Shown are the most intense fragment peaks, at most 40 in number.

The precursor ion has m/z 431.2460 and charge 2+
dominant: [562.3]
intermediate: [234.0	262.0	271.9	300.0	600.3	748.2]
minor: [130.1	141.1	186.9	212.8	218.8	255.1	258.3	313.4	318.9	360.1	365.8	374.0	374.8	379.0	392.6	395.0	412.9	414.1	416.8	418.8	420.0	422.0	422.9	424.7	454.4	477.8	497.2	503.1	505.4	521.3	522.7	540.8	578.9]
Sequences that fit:
- IWGSLSAK | 0.60
Precursor neutral mass: 860.477 Da
Ions assigned: 562.3 [y6], 300.0 [b2], 748.2 [y7], 271.9 [a2], 422.0 [precursor-H2O²⁺], 374.8 [y7²⁺], 505.4 [y5], 365.8 [y7-H2O²⁺]

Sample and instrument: Taxonomy: Akkermansia muciniphila ATCC BAA-835. Recorded for this sample: strain: Muc T (ATCC BAA-835); material: cells; genotype: wild type; medium: basal medium with 0.5% purified mucin; time: 15 h. Proteolysis: trypsin. Peptides were fragmented with CID and the spectra were recorded on LTQ Orbitrap. Fragment masses are of low resolution, good to about 0.5 m/z.